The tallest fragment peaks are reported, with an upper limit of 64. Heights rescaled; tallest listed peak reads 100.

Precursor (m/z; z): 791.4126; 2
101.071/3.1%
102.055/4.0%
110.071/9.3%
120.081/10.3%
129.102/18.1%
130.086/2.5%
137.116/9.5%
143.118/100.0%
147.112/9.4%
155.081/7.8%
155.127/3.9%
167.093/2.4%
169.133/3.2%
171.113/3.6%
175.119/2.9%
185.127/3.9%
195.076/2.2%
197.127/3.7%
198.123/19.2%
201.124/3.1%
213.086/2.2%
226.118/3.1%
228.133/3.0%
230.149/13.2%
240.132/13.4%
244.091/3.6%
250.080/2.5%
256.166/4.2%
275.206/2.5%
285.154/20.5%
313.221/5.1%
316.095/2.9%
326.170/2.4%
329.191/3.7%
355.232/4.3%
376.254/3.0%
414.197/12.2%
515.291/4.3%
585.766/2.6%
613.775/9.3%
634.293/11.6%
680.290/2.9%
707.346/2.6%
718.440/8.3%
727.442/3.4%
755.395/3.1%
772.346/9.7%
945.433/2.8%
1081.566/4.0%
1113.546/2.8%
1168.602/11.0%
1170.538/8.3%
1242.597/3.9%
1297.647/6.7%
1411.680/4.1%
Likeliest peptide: (cam)-LNESTFDTQITKK (prob. 0.85)
Modified residues: carbamidomethylation on the N-terminus | Share of listed intensity explained: 56% | Bonds covered: 8 of 12 | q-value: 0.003 | Source protein: DNA-dependent protein kinase catalytic subunit (PRKDC, P78527) | Residues: 1858-1870 | Taxon: Homo sapiens
Annotated peaks:
ion	m/z
immonium Q	101.071
immonium E	102.055
immonium F	120.081
y1-H2O+	129.102
y1-NH3+	130.086
a1+	143.118
y1+	147.112
b1+	171.113
internal-TK	230.149
internal-NE	244.091
y2+	275.206
b2+	285.154
y3+	376.254
b3+	414.197
y6+	718.440
y9+	1081.566
y10+	1168.602
y11+	1297.647
y12+	1411.680

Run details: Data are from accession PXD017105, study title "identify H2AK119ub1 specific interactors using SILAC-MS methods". Sample organism: Homo sapiens. Sample conditions: strain: HEK293T; material: nuclear extract pull-down; extract: mononucleosome pull-down, in-gel digest; bait: H2AK119ub1 mononucleosome and unmodified H2A mononucleosome mixed. Proteins were proteolysed with trypsin. Fragmentation: HCD; instrument: Q Exactive.